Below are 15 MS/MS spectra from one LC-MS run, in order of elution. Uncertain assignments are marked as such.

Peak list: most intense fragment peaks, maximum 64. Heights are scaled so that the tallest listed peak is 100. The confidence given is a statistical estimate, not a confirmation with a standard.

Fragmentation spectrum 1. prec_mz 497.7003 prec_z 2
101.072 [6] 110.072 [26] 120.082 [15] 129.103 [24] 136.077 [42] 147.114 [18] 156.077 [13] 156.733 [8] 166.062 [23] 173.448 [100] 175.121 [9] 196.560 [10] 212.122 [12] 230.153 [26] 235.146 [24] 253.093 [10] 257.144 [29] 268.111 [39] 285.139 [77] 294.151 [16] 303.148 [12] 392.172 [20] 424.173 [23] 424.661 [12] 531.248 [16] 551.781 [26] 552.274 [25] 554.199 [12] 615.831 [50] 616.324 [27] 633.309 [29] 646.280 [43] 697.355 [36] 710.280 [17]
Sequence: not identified

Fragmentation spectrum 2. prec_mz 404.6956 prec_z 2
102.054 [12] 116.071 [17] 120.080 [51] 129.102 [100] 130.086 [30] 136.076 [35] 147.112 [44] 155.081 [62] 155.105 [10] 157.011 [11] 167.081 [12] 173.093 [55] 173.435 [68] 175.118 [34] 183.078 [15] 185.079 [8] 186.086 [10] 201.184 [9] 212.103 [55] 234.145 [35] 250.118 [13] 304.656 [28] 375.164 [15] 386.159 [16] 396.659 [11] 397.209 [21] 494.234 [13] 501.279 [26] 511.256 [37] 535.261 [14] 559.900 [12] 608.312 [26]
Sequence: EAPNYSK
Estimated probability: 0.90
Next best: none
PTMs: none | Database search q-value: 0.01 | Protein match: Inosine-5'-monophosphate dehydrogenase (guaB, D5RBF8)
Peak identities: y1 147.112 | y2 234.145 | y3 397.209 | y4 511.256 | y5 608.312 | y5++ 304.656 | y1-H2O 129.102 | y1-NH3 130.086 | y4-NH3 494.234 | b2-H2O 183.078 | a1 102.054 | a2 173.093 | internal PNY 375.164 | imm(Y) 136.076

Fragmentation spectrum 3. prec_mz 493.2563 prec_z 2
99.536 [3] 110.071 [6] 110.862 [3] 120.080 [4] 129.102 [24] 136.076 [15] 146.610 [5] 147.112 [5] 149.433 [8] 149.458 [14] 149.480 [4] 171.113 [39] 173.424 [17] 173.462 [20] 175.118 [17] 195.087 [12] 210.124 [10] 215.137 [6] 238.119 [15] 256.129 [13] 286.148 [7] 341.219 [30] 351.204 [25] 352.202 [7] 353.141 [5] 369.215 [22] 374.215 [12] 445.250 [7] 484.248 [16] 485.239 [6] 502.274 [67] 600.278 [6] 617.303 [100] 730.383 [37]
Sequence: unassigned

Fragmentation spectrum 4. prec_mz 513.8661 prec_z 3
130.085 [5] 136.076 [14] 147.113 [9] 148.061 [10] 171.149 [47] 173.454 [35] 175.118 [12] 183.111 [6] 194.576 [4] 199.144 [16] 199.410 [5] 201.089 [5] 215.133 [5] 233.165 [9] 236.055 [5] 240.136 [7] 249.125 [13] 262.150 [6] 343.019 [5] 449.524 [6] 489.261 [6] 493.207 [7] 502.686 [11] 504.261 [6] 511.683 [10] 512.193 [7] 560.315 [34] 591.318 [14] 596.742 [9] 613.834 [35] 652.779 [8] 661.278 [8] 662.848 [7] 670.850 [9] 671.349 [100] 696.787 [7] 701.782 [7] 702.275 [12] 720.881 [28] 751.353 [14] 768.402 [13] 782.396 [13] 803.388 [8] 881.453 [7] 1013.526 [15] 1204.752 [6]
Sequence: unidentified

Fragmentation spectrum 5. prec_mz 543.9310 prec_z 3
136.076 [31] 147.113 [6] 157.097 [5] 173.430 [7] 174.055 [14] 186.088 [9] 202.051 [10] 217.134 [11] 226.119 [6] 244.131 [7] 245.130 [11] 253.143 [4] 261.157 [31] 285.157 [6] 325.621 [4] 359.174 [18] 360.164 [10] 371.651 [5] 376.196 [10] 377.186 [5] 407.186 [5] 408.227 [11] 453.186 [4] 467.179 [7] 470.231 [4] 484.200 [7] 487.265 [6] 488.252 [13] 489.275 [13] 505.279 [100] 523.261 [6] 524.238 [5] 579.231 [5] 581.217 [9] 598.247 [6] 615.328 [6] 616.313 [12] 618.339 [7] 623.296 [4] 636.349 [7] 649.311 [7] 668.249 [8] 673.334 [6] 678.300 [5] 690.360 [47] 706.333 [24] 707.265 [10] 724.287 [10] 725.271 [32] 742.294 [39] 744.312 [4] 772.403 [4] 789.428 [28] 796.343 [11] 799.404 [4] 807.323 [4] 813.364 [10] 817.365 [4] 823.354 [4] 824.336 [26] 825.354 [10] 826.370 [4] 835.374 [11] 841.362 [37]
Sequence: not identified

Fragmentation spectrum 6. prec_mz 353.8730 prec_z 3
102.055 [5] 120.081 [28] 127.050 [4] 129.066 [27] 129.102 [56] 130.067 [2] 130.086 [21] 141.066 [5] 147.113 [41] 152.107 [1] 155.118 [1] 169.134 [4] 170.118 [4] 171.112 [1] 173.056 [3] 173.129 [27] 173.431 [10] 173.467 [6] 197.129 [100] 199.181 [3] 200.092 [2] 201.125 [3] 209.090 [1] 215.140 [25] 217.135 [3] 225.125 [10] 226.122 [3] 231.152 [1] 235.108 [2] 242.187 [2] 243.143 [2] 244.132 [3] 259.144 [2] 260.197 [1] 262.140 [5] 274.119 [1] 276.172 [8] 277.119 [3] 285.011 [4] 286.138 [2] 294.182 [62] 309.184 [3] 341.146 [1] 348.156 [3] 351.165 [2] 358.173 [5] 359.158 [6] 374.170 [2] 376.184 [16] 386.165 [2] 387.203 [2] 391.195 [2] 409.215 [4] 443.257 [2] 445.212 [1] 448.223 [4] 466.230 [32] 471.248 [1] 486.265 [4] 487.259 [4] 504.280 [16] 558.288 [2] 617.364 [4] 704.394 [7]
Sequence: ELLSLKNDK
Estimated probability: 0.98
Next best: none
PTMs: none | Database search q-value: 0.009 | Protein match: MORN repeat protein (HMPREF0397_2085, D5RFV0)
Peak identities: y1 147.113 | y2 262.140 | y3 376.184 | y4 504.280 | y5 617.364 | y5++ 309.184 | y6 704.394 | b4 443.257 | y1-H2O 129.102 | y1-NH3 130.086 | y2-H2O 244.132 | y3-H2O 358.173 | y3-NH3 359.158 | y4-H2O 486.265 | b2-H2O 225.125 | a1 102.055 | a2 215.140

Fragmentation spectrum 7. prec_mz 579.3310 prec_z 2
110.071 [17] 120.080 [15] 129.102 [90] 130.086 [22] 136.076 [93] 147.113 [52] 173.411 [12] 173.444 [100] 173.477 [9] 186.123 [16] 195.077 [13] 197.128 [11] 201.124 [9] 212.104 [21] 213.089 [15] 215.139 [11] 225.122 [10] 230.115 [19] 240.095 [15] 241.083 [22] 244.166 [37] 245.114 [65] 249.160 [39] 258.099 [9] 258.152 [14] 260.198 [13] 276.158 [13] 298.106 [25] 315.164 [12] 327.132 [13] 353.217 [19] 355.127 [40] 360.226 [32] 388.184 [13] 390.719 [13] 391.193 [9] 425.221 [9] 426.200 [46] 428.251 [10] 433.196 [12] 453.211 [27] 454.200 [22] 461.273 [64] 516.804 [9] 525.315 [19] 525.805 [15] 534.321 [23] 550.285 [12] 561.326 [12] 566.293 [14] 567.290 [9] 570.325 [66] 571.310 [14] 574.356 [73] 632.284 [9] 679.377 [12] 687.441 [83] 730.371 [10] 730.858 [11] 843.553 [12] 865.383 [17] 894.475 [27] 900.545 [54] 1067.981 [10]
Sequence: QEGGVILTGGVK
Estimated probability: 0.99
Next best: none
PTMs: none | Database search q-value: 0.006 | Protein match: Aldehyde dehydrogenase (NAD) family protein (aldA, D5RD92)
Peak identities: y1 147.113 | y4 360.226 | y5 461.273 | y6 574.356 | y7 687.441 | y10 900.545 | y1-H2O 129.102 | y1-NH3 130.086 | b2-H2O 240.095 | b2-NH3 241.083 | b3-NH3 298.106 | b4-NH3 355.127 | b5-H2O 453.211 | b5-NH3 454.200 | b6-H2O 566.293 | b7-H2O 679.377 | b10-H2O 894.475 | a2 230.115 | prec-H2O++ 570.325 | internal LT-H2O 197.128 | internal LT 215.139 | internal TGGV 315.164

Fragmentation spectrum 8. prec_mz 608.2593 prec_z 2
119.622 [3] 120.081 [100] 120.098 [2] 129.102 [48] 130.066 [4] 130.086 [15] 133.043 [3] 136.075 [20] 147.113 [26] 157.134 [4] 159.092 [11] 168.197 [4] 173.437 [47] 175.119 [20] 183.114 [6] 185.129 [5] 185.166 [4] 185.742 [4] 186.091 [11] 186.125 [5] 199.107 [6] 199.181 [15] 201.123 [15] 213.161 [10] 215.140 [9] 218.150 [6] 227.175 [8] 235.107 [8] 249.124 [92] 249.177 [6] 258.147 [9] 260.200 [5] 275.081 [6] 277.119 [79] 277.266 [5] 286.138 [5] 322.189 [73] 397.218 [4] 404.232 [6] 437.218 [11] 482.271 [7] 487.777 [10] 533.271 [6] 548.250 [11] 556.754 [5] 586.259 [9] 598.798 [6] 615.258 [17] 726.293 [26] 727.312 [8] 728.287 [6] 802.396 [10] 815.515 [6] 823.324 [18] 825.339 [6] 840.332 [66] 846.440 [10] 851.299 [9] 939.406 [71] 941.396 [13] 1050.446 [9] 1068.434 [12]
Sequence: FEVNC(cam)EDFR
Estimated probability: 0.98
Next best: none
PTMs: carbamidomethylation on C5 | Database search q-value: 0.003 | Protein match: Transcription termination/antitermination protein NusA (nusA, D5RDJ3)
Peak identities: y1 175.119 | y2 322.189 | y3 437.218 | y5 726.293 | y6 840.332 | y7 939.406 | y8 1068.434 | b2 277.119 | y4-H2O 548.250 | y8-H2O 1050.446 | a2 249.124 | internal NC(cam) 275.081 | imm(F) 120.081 | imm(C(cam)) 133.043

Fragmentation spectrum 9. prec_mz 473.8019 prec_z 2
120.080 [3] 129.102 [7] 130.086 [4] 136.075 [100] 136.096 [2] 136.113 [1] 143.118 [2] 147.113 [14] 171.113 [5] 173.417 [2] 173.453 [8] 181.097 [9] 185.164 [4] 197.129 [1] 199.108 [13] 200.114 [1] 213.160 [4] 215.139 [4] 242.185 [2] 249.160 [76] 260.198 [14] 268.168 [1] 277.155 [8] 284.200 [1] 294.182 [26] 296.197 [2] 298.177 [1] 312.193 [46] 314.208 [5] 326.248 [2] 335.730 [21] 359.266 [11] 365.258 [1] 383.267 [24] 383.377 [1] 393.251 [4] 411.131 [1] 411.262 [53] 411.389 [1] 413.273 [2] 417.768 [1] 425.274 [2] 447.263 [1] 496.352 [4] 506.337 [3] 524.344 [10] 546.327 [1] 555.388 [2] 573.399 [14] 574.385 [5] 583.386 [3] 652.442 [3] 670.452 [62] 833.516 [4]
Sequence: IYPTLVIK
Estimated probability: 0.95
Next best: none
PTMs: none | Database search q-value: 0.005 | Protein match: Radical SAM domain protein (HMPREF0397_0807, D5RC72)
Peak identities: y1 147.113 | y2 260.198 | y3 359.266 | y5 573.399 | y6 670.452 | y6++ 335.730 | y7 833.516 | b2 277.155 | y1-H2O 129.102 | y1-NH3 130.086 | y2-H2O 242.185 | y5-H2O 555.388 | y6-H2O 652.442 | a2 249.160 | internal PT-CO 171.113 | internal PT-H2O 181.097 | internal LV-CO 185.164 | internal TL-H2O 197.129 | internal PT 199.108 | internal LV 213.160 | internal TL 215.139 | internal PTL-H2O 294.182 | internal TLV-H2O 296.197 | internal PTL 312.193 | internal TLV 314.208 | internal PTLV 411.262 | internal PTLVI 524.344 | imm(Y) 136.075 | internal PT isotope 200.114

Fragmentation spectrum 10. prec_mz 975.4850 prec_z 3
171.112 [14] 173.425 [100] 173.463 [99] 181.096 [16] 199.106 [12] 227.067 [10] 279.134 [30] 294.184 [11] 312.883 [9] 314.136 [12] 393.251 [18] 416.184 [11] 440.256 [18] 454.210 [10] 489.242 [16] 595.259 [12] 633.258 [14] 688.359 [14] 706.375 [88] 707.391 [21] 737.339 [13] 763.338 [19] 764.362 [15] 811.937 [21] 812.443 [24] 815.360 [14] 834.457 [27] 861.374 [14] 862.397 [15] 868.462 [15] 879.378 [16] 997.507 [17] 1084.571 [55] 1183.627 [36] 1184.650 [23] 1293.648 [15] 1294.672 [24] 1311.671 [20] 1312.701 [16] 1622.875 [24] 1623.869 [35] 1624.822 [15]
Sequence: none found

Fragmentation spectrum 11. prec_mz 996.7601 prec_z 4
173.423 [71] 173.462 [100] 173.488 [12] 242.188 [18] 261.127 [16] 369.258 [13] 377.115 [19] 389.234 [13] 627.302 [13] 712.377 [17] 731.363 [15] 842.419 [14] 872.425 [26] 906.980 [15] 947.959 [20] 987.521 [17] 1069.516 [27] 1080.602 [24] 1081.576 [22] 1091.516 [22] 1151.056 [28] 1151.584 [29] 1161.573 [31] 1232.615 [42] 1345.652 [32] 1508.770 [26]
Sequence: no peptide assigned

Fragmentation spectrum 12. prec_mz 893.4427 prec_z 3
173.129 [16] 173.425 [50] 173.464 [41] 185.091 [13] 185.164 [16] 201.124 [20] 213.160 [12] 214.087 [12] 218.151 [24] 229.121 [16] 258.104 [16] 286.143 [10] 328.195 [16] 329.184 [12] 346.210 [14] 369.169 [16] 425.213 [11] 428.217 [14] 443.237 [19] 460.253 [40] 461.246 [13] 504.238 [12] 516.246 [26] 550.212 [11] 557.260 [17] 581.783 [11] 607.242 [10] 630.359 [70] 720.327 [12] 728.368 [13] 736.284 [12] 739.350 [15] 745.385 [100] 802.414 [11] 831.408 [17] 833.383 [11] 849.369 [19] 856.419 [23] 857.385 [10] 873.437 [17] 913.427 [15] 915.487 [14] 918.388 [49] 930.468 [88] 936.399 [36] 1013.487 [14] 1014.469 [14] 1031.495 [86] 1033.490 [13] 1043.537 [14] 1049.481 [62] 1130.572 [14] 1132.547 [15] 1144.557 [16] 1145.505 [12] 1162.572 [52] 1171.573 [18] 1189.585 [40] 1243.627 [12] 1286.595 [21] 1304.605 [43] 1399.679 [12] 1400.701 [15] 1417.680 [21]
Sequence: unidentified

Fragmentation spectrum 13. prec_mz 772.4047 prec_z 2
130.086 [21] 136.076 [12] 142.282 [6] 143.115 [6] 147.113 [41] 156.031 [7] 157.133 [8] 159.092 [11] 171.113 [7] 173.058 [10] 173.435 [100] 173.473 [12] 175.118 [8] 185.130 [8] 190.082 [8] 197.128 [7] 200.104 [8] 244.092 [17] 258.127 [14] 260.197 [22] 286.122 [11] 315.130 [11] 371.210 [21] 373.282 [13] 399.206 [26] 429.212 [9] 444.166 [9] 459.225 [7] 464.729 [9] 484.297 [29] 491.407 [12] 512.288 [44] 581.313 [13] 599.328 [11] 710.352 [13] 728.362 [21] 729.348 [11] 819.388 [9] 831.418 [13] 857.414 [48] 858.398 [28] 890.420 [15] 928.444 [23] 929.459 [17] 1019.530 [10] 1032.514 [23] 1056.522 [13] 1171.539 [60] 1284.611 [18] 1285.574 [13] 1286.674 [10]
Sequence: unidentified

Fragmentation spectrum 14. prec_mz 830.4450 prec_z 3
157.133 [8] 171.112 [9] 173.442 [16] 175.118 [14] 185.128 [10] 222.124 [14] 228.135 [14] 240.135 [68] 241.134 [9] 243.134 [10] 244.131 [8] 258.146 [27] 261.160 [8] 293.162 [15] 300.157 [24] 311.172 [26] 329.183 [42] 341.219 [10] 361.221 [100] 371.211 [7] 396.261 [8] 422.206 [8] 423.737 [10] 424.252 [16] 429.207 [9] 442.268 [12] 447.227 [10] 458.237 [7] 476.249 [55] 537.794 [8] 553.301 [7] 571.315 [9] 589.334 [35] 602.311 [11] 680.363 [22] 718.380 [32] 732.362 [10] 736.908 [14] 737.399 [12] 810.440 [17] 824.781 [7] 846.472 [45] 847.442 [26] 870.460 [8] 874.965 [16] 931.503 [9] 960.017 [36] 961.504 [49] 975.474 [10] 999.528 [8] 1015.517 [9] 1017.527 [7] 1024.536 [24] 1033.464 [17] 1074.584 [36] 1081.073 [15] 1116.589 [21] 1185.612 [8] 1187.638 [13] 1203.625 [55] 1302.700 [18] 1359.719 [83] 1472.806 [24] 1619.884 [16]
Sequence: unidentified

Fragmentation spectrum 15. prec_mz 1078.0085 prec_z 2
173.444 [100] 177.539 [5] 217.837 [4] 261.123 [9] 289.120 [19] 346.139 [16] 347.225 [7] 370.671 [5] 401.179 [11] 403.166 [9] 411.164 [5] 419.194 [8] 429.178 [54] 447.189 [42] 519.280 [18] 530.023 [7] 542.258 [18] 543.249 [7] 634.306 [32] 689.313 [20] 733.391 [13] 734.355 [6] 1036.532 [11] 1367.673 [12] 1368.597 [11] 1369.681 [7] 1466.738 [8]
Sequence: unidentified

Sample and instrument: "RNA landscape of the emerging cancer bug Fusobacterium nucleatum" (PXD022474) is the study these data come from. The biological source of the sample is Fusobacterium nucleatum subsp. nucleatum ATCC 23726. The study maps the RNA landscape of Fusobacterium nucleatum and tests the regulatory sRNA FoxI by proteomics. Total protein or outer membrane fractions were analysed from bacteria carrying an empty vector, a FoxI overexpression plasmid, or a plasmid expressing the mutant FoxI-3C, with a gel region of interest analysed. Proteins alkylated, acetone precipitated and trypsin digested; peptides desalted and analysed by nano LC-MS/MS on an Orbitrap Fusion with PicoView ion source. Experimental condition: strain: ATCC 23726. The digestion used trypsin. Fragmentation: HCD; instrument: Orbitrap Fusion.